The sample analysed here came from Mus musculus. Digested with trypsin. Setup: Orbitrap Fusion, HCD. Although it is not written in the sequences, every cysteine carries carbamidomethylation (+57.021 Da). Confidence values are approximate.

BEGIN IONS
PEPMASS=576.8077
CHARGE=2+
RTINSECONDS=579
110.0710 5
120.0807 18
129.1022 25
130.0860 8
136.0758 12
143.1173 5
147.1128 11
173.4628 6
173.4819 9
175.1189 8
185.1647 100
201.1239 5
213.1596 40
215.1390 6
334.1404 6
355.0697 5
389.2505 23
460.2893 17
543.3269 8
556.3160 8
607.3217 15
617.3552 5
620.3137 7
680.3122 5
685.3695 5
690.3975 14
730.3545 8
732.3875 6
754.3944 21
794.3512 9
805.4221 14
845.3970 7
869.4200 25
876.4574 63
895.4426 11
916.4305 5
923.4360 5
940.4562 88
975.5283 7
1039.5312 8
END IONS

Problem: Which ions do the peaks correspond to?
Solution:
147.11 → y1+ +K
389.25 → y2+ +K[GG]
460.29 → y3+ +A
607.32 → y4+ +M[Oxidation]
754.39 → y5+ +F
869.42 → y6+ +D
940.46 → y7+ +A
1039.53 → y8+ +V
213.16 → b2+ +LV
129.10 → y1-H2O+
130.09 → y1-NH3+
543.33 → y4-CH4SO+
690.40 → y5-CH4SO+
805.42 → y6-CH4SO+
876.46 → y7-CH4SO+
923.44 → y7-NH3+
975.53 → y8-CH4SO+
185.16 → a2+
334.14 → internal ADF
120.08 → imm. F

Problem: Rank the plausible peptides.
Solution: LVADFM[Oxidation]AK[GG]K (0.99)

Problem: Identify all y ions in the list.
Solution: y1, y2, y3, y4, y5, y6, y7 and y8.

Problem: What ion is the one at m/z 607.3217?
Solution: The peak at m/z 607.3217 comes from y4+, that is, the last 4 residues (MAKK), charge 1+.

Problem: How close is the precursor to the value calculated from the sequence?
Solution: The mass error is 0.0 ppm, as the calculated m/z is 576.8077.

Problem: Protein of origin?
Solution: Alcohol dehydrogenase 1 (Adh1, P00329), residues 332 to 340.